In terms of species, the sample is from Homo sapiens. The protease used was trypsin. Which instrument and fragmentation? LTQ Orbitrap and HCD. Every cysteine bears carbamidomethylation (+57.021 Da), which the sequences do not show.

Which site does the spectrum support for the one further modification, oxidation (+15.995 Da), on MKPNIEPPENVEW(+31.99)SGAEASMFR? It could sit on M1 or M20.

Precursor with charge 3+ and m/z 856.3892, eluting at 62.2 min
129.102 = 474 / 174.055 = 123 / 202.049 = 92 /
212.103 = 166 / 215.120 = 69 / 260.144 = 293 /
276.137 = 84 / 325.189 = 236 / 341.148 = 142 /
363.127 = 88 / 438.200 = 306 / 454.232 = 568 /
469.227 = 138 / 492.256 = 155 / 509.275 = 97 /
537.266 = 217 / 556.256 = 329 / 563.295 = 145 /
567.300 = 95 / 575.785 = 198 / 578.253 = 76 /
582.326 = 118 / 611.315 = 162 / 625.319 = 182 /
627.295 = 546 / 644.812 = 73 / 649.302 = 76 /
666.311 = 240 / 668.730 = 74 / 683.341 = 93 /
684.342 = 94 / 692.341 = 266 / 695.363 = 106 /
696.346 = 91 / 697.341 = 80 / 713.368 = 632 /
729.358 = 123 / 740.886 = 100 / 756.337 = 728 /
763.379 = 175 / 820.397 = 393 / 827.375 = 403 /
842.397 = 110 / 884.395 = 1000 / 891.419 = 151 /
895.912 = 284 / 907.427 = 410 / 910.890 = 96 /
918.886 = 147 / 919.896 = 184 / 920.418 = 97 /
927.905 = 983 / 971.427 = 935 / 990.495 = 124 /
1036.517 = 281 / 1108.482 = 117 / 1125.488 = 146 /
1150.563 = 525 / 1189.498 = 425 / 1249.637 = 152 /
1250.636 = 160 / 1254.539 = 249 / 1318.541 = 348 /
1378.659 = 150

A modification at M20 accounts for y8 at 884.395, y16 2+ at 927.905 and y9 at 971.427, whereas one at M1 does not. So it is M20: MKPNIEPPENVEW(+31.99)SGAEASM(+15.99)FR.

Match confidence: 90%
Marked peaks:
212.103 → int. PN
260.144 → b2
325.189 → int. PNI
341.148 → int. PEN
438.200 → int. PPEN
454.232 → int. PNIE
469.227 → y3
492.256 → y4-CH4SO
537.266 → int. PPENV
556.256 → y4
563.295 → y5-CH4SO
567.300 → b5-NH3
575.785 → b10 2+
625.319 → b11 2+
627.295 → y5
666.311 → int. PPENVE
692.341 → y6-CH4SO
695.363 → b6-H2O
696.346 → b6-NH3
713.368 → b6
756.337 → y6
763.379 → y7-CH4SO
820.397 → y8-CH4SO
827.375 → y7
842.397 → b14 2+
884.395 → y8
895.912 → y16-CH4SO 2+
907.427 → y9-CH4SO
927.905 → y16 2+
971.427 → y9
1036.517 → b9
1150.563 → b10
1189.498 → y10
1249.637 → b11
1250.636 → b11 isotope
1254.539 → y11-CH4SO
1318.541 → y11